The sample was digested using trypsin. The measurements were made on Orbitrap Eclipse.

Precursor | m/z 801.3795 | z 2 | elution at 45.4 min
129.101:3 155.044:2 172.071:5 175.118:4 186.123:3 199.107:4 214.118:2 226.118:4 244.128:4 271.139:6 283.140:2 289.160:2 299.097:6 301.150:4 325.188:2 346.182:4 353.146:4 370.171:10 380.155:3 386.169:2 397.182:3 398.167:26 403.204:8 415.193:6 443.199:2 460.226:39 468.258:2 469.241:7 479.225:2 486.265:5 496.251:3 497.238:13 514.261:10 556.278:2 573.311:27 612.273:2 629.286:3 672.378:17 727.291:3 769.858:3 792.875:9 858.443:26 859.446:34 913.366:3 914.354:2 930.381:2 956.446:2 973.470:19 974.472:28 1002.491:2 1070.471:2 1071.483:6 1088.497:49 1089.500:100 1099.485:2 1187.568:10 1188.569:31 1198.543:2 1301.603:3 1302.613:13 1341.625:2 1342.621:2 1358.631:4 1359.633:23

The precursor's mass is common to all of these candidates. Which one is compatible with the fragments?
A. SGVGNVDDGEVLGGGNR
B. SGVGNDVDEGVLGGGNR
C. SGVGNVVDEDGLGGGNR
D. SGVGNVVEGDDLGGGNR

Final answer: A, SGVGNVDDGEVLGGGNR.

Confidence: 99%
Fragment matches: internal GN (172.071); y1 (175.118); internal NV-CO (186.123); internal NV (214.118); b3-H2O (226.118); b3 (244.128); internal VGN (271.139); b4-H2O (283.140); y2 (289.160); b4 (301.150); y3 (346.182); internal GNVD (386.169); b5-H2O (397.182); b5-NH3 (398.167); y4 (403.204); b5 (415.193); y5-NH3 (443.199); y5 (460.226); a6 (486.265); b6-H2O (496.251); b6-NH3 (497.238); b6 (514.261); y6-NH3 (556.278); y6 (573.311); b7 (629.286); y7 (672.378); b8-NH3 (727.291); y9 (858.443); b10 (930.381); y10-NH3 (956.446); y10 (973.470); y11 (1088.497); y12 (1187.568); y13 (1301.603); y14 (1358.631)